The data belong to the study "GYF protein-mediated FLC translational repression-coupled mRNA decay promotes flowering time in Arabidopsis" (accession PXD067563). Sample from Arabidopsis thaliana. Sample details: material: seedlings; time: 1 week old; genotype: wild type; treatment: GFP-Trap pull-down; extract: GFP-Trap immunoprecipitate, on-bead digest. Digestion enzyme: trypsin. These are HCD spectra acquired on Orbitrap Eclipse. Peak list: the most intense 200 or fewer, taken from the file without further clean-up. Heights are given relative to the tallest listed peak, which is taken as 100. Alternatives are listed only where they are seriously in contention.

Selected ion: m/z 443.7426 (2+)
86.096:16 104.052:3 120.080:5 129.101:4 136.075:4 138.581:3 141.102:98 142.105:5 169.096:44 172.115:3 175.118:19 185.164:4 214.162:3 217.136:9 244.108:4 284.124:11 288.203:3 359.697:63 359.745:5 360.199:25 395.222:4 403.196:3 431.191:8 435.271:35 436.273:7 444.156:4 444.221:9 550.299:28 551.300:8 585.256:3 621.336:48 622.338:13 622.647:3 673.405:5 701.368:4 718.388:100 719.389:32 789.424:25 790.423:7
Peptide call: PAPADFLR, 99%
Calculated monoisotopic mass: 885.4709 Da | Intensity explained: 89% | Bond coverage: 7 of 7 | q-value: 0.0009
Matched peaks: 718.388 is y6 | 141.102 is a2 | 359.697 is y6^2 | 621.336 is y5 | 169.096 is b2 | 435.271 is y3 | 719.389 is y6 iso1 | 550.299 is y4 | 789.424 is y7 | 360.199 is y6^2 iso1 | 175.118 is y1 | 86.096 is imm. L/I | 622.338 is y5 iso1 | 284.124 is int(PAD) | 431.191 is int(PADF) | 551.300 is y4 iso1 | 790.423 is y7 iso1 | 436.273 is y3 iso1 | 142.105 is a2 iso1 | 120.080 is imm. F | 701.368 is y6-NH3 | 288.203 is y2